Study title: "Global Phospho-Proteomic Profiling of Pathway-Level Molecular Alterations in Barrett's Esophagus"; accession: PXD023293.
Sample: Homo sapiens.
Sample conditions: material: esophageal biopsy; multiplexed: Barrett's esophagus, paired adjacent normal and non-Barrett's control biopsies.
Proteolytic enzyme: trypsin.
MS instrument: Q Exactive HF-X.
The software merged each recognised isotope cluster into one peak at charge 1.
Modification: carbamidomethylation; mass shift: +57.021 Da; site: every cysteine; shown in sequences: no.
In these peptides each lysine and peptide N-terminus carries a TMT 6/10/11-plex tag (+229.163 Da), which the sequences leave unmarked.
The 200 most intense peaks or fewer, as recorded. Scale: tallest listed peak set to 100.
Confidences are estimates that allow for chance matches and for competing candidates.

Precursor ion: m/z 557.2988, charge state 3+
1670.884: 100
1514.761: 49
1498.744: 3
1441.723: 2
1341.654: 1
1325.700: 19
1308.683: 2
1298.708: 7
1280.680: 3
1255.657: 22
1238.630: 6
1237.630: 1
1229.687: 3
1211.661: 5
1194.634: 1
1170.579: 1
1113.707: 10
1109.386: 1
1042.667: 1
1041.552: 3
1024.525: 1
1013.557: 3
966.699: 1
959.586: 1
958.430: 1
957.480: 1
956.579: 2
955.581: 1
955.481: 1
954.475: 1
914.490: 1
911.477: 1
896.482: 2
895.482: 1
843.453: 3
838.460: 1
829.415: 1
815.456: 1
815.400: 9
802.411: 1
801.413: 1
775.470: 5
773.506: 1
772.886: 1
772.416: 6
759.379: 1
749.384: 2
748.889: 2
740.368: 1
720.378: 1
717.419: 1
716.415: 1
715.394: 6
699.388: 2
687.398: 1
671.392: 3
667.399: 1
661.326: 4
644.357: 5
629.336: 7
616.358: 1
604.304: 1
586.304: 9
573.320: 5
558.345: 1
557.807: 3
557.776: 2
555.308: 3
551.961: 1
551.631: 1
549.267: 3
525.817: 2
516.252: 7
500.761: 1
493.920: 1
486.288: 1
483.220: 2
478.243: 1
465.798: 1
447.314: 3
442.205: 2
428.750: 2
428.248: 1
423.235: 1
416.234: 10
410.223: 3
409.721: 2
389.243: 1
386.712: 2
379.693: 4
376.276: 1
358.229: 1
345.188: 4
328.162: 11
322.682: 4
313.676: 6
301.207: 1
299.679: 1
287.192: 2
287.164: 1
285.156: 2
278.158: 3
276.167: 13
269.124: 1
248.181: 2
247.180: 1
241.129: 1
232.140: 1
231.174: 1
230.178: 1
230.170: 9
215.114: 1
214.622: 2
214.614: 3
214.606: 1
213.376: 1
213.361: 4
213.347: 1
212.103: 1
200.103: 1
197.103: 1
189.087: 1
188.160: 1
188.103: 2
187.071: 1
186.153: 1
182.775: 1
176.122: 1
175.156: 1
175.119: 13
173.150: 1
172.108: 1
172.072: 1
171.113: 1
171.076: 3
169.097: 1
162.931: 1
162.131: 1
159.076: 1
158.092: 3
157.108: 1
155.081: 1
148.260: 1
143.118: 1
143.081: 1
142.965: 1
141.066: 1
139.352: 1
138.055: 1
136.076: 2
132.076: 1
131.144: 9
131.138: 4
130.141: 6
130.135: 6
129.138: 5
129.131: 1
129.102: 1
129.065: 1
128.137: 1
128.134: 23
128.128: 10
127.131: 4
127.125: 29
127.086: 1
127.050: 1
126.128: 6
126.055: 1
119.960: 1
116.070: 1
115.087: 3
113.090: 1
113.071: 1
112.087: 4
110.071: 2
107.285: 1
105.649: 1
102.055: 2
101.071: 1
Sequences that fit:
- GEP(ox)GLRGEIGNP(ox)GR [75%]
- something else [25%]
Neutral mass: 1668.875 Da
Identified fragments: reporter = 127.13 | reporter = 128.13 | b11 = 1325.70 | y1 = 175.12 | y3-NH3 = 328.16 | b2 = 416.23 | reporter = 128.13 | y8 = 815.40 | reporter = 131.14 | b4 = 586.30 | intact tag = 230.17 | y5 = 516.25 | y6 = 629.34 | reporter = 126.13 | reporter = 130.14 | reporter = 130.14 | reporter = 129.14 | b10 = 1211.66 | y3 = 345.19 | reporter = 127.13 | reporter = 131.14 | Imm-R-NH3 = 112.09 | y7++ = 379.69 | b8 = 1041.55 | y1-NH3 = 158.09 | a8 = 1013.56 | a5 = 671.39 | b5 = 699.39 | Imm-E = 102.06 | int. IGN = 285.16 | b11-NH3 = 1308.68 | y4-NH3 = 442.21 | b1 = 287.19 | y1 13C = 176.12 | b8-NH3 = 1024.53 | b6++ = 428.25 | y12-NH3 = 1237.63 | y2 = 232.14 | y9-NH3 13C = 955.48 | y7-H2O = 740.37 | b6-NH3 = 838.46 | Imm-R-NH3 13C = 113.09 | intact tag 13C = 231.17 | y9-NH3 = 954.48 | reporter = 129.13 | y1-H2O = 157.11 | b7-NH3 = 895.48 | b10-NH3 = 1194.63 | reporter = 128.14